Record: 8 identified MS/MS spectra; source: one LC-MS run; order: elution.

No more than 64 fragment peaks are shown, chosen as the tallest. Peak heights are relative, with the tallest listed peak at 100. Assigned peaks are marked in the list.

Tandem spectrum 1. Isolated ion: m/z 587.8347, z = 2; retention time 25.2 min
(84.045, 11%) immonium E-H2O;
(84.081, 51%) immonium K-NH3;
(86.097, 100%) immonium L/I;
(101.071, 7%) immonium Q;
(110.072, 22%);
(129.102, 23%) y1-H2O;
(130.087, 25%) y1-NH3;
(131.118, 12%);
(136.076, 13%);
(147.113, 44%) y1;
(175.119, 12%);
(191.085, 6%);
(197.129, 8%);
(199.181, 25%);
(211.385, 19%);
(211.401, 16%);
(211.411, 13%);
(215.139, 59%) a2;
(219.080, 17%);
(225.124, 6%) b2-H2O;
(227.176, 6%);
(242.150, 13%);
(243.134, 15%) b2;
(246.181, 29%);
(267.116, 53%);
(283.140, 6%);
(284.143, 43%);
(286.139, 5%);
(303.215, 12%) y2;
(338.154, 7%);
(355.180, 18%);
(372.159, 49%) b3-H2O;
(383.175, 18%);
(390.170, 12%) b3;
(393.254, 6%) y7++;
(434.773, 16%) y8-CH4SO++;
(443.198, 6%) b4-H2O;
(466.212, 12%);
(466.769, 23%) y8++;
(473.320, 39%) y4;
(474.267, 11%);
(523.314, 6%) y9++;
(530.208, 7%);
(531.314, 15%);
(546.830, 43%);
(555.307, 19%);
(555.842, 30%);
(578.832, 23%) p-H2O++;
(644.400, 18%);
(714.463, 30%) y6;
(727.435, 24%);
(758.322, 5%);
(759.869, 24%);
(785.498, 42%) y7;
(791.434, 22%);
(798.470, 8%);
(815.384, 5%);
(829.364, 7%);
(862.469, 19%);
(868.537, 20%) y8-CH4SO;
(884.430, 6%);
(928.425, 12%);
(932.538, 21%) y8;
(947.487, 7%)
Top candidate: EIM[+15.9949]AQLGIRK, probability 0.99
Observed mass: 1173.655 Da

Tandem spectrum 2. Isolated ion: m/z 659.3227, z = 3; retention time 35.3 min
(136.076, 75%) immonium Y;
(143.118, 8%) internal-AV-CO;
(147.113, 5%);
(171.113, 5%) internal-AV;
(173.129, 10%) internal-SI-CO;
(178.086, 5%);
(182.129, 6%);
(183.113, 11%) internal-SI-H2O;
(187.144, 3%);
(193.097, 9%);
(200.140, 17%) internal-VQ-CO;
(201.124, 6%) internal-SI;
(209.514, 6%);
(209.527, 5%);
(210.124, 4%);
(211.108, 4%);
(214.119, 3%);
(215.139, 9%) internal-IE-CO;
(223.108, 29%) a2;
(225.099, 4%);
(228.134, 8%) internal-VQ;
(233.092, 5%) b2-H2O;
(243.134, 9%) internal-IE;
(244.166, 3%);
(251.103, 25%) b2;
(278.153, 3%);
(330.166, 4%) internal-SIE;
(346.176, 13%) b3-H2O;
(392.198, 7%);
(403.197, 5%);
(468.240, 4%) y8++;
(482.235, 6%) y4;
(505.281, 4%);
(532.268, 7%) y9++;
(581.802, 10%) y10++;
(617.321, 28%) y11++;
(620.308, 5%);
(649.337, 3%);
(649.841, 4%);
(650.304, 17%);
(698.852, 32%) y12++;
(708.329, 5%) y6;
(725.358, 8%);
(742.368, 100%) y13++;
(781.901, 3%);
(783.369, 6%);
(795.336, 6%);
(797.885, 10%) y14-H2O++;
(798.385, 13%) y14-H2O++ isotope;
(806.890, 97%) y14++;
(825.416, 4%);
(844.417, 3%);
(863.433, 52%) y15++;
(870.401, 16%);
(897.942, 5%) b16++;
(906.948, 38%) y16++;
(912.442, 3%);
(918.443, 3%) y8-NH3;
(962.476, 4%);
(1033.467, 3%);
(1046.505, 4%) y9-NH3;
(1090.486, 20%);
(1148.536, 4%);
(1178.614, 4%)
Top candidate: YSIESYAVQARPEGSRY, probability 0.99
Observed mass: 1974.946 Da

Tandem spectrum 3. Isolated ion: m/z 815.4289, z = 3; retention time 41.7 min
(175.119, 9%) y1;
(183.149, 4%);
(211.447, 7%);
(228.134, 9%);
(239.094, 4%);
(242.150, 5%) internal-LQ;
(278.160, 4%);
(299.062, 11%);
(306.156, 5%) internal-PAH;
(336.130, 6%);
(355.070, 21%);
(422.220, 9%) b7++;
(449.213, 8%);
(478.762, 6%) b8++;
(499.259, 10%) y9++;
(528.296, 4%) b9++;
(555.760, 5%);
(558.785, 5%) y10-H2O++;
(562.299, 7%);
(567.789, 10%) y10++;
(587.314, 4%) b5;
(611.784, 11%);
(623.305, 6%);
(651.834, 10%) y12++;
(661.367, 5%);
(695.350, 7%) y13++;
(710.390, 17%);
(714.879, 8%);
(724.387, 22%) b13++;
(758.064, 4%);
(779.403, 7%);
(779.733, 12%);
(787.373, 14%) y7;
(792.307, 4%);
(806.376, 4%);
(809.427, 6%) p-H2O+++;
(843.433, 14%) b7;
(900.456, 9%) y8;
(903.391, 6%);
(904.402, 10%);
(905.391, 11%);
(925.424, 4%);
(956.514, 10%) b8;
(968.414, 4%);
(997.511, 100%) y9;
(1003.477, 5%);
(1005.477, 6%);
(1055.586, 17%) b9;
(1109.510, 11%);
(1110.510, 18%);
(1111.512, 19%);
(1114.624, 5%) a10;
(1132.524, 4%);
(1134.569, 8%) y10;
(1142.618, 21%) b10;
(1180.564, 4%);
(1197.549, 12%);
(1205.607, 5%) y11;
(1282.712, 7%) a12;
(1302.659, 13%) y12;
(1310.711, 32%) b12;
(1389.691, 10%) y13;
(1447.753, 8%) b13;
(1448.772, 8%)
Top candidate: RTSELQQLVSPAHPLSSAGYFR, probability 0.99
Observed mass: 2443.265 Da

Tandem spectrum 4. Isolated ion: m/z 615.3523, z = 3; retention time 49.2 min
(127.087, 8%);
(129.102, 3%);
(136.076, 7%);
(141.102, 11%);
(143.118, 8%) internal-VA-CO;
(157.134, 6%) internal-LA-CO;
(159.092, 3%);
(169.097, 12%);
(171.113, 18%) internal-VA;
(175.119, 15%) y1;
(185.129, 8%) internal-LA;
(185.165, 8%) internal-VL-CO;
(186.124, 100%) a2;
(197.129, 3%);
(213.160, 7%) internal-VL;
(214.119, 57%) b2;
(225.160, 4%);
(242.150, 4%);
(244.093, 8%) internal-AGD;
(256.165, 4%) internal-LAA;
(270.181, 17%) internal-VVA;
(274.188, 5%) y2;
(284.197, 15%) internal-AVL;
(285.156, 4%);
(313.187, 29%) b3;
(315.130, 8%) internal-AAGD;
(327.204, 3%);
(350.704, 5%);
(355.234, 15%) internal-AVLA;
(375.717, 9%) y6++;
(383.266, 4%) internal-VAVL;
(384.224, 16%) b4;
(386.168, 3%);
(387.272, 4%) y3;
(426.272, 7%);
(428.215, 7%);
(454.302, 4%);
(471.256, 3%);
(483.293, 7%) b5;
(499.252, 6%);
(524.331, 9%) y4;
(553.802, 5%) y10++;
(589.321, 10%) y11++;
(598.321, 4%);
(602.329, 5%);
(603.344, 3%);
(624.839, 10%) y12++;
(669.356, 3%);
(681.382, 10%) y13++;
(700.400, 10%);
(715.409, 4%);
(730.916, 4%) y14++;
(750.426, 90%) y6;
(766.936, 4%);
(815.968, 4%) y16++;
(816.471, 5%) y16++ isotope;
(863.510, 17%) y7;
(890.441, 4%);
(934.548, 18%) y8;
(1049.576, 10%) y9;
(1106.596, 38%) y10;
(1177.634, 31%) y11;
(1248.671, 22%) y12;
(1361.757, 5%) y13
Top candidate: NVVAVLAAGDALPEHIVR, probability 0.99
Observed mass: 1843.035 Da

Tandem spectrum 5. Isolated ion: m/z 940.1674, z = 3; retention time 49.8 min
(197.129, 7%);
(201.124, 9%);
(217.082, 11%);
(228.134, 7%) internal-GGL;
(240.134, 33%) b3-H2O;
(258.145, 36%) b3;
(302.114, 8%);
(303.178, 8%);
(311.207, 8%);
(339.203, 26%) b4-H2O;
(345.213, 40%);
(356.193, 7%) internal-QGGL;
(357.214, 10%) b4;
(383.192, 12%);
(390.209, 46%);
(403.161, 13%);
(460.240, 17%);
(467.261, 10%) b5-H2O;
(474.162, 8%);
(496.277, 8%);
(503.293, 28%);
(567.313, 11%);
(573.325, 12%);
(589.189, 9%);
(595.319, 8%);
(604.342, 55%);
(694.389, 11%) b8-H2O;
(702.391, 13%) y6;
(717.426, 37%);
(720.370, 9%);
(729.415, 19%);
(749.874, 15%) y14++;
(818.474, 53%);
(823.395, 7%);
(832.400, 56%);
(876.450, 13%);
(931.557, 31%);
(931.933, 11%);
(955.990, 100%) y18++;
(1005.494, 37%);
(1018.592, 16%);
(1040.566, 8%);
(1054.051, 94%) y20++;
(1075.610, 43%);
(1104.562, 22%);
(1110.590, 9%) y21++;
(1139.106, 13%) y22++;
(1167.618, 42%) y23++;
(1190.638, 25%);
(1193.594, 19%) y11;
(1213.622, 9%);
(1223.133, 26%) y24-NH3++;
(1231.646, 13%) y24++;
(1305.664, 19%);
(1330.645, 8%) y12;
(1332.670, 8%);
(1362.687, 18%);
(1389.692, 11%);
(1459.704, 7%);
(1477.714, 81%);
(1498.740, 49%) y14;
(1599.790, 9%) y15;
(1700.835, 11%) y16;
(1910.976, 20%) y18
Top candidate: GVTVQGGLPVPITTPAHGTAFDITQQGR, probability 0.90
Observed mass: 2817.480 Da

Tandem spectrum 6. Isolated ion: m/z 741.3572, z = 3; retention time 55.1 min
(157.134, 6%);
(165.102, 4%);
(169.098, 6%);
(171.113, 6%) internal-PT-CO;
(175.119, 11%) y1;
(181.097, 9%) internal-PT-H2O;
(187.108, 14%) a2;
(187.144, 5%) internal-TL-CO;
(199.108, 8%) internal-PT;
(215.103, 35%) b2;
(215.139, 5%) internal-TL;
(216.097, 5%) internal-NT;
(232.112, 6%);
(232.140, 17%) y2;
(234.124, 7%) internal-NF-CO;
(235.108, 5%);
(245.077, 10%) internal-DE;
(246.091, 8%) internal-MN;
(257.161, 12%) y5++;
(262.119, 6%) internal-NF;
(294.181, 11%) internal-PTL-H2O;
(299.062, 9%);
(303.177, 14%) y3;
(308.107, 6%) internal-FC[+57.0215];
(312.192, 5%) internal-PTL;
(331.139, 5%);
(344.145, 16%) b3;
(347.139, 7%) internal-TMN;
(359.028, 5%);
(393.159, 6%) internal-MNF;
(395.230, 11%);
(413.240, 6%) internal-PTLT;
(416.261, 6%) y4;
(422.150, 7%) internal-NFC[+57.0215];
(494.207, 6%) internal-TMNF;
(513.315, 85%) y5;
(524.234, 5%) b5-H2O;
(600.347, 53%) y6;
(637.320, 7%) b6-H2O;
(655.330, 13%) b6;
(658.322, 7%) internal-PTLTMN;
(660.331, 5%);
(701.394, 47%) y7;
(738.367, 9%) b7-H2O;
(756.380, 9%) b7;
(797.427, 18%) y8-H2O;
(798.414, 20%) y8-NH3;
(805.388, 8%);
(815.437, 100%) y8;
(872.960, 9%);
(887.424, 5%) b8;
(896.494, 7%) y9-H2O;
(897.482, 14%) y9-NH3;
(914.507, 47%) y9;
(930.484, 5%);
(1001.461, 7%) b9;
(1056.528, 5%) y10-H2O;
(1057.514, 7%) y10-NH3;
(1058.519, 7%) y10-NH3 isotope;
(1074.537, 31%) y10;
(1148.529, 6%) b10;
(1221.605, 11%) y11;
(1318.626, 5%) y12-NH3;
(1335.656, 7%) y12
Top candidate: VDEPTLTMNFC[+57.0215]VNTSPLAGR, probability 0.99
Observed mass: 2221.050 Da

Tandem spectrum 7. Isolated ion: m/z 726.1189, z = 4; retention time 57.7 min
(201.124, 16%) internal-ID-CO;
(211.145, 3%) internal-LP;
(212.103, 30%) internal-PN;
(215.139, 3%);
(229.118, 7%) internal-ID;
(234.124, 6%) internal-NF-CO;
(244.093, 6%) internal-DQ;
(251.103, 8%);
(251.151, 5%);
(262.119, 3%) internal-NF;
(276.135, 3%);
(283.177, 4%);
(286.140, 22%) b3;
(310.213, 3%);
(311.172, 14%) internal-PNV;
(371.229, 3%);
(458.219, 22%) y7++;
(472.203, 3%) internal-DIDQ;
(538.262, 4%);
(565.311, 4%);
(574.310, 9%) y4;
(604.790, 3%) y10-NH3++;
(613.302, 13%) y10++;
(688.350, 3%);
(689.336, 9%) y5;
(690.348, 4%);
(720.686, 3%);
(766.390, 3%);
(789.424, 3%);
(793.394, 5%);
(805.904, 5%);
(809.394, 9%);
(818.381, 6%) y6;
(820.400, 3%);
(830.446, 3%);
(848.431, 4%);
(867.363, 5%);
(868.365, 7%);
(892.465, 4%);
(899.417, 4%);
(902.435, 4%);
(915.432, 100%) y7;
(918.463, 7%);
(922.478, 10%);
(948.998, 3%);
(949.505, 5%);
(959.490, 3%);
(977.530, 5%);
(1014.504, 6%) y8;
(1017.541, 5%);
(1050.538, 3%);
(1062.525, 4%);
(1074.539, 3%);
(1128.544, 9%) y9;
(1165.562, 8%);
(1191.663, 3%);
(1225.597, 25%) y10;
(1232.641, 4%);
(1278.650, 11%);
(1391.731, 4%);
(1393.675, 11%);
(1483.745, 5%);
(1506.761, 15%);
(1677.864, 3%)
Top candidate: GIDIDQLPHVVNFDLPNVPEDYVHR, probability 0.90
Observed mass: 2900.446 Da

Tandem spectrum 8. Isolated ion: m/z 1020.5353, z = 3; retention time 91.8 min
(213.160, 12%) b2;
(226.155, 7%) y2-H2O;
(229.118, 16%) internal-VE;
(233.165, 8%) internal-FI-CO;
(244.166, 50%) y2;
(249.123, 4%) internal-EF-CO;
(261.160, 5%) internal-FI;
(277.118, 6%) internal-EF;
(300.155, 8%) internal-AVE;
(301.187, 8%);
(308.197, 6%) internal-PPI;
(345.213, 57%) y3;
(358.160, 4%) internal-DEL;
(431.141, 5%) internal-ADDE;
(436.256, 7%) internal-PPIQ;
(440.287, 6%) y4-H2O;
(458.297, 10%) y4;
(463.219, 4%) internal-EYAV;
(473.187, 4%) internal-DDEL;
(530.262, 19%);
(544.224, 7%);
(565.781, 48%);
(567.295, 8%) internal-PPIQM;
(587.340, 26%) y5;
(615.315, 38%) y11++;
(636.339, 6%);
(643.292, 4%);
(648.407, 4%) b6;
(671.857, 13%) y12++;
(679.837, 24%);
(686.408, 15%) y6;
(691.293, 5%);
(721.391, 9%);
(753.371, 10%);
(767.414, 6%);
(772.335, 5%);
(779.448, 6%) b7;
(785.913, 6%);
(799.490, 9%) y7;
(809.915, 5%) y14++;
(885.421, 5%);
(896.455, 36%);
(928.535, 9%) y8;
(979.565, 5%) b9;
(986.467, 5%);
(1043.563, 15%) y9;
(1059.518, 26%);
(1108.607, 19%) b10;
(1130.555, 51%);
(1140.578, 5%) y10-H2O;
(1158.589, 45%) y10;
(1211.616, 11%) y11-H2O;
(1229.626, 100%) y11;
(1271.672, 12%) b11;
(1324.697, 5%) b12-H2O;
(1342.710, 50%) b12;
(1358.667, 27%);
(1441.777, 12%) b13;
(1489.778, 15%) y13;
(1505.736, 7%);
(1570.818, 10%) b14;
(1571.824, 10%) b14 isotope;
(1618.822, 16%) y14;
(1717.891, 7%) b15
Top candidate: LVPPIQMSLEYAVEFIADDELVELTPK, probability 0.99
Observed mass: 3058.584 Da

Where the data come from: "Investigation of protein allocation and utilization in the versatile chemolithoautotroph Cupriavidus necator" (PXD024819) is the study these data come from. The sample was prepared from Cupriavidus necator H16. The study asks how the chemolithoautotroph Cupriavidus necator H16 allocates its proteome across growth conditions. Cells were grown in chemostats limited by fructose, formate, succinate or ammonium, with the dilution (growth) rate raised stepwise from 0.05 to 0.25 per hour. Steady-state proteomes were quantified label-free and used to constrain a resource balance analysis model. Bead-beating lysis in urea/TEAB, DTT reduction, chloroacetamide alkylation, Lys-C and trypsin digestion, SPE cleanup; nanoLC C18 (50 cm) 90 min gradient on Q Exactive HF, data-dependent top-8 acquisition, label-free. Sample details: strain: H16 (DSM 428); genome: GCA_000009285.2; material: whole cells; setting: chemostat steady state; medium: minimal medium, ammonium limitation (fructose carbon source); dilution rate: 0.25 per hour. Protein cleavage by trypsin. Run on Q Exactive HF, fragmented with HCD.